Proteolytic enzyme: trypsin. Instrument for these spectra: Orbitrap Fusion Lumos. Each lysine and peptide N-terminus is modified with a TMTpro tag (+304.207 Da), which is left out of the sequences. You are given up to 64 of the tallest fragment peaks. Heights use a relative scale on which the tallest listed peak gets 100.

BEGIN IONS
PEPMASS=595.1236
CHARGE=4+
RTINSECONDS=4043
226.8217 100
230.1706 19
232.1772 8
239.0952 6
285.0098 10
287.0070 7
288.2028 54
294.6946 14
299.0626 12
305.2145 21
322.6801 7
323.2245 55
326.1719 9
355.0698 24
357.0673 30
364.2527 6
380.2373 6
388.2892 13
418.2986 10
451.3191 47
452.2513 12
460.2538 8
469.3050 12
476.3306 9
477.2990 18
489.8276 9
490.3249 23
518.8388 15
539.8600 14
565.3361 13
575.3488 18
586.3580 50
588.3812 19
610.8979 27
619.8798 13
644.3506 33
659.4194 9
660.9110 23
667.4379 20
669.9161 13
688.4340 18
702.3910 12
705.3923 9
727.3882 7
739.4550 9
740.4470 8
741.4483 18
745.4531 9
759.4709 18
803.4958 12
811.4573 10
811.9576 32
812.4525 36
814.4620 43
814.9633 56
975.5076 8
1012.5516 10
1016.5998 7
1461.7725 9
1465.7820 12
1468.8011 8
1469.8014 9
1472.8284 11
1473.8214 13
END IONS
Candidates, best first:
- LGKELALQSGLAHK | 0.90
PTMs: only the fixed ones; Calculated monoisotopic mass: 2376.4675 Da; Share of listed intensity explained: 16%; Bonds covered: 8 of 13; Measured neutral mass: 2376.465 Da; Order not fixed by the main ion series: G2-E4, L5-A6, Q8-G10
Peak assignments: y(2)++ at 294.69 | intact tag at 305.21 | b(1)+ at 418.30 | y(1)+ at 451.32 | b(4)++ at 518.84 | y(2)+ at 588.38 | b(6)++ at 610.90 | y(3)+ at 659.42 | b(7)++ at 667.44 | b(10)++ at 803.50